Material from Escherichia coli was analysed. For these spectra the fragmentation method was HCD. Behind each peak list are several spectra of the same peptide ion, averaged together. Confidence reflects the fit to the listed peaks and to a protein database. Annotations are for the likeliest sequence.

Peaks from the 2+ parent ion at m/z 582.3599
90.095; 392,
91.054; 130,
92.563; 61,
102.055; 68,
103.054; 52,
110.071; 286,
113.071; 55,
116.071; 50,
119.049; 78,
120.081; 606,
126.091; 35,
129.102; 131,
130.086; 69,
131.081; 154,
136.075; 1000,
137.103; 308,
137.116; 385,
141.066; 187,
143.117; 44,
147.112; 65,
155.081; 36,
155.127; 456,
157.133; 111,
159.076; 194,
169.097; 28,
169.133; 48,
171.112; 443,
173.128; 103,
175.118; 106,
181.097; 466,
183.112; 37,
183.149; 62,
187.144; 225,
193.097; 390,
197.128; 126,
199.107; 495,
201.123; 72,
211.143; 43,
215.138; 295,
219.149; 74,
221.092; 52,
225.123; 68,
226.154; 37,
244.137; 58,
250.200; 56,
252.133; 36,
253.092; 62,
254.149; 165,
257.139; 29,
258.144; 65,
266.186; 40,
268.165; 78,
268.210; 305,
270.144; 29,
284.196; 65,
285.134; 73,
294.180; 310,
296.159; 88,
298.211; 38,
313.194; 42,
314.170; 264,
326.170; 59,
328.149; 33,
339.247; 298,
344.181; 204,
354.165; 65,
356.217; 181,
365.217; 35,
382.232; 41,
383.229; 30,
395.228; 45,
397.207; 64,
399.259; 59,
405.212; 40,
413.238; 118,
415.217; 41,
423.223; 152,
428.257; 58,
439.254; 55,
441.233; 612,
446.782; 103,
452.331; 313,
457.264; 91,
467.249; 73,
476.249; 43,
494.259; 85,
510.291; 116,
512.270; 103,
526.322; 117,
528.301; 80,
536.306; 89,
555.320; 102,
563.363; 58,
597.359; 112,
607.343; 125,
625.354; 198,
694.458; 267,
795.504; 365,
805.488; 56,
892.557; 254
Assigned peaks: E immonium (102.055); a2 (131.081); y1-H2O (137.116); b2-H2O (141.066); y1 (155.127); b2 (159.076); y2-H2O (250.200); b3-H2O (254.149); y2 (268.210); ELA-H2O internal (296.159); LAL internal (298.211); ELA internal (314.170); TIE-H2O internal (326.170); y3 (339.247); TIE internal (344.181); IEL internal (356.217); PTIE internal (441.233); y8++ (446.782); y4 (452.331); TIEL internal (457.264); y5-H2O (563.363); PTIELA internal (625.354); y6 (694.458); y7 (795.504); y8 (892.557)
Sequence: ASLPTIELALK(+8.01) (confidence 0.99)
Modified residues: a heavy SILAC label on K11; Calculated mass: 1162.7053 Da; Matched intensity: 36%; Bonds covered: 8 of 10; Order not shown by the fragments: A1-S2, I6-E7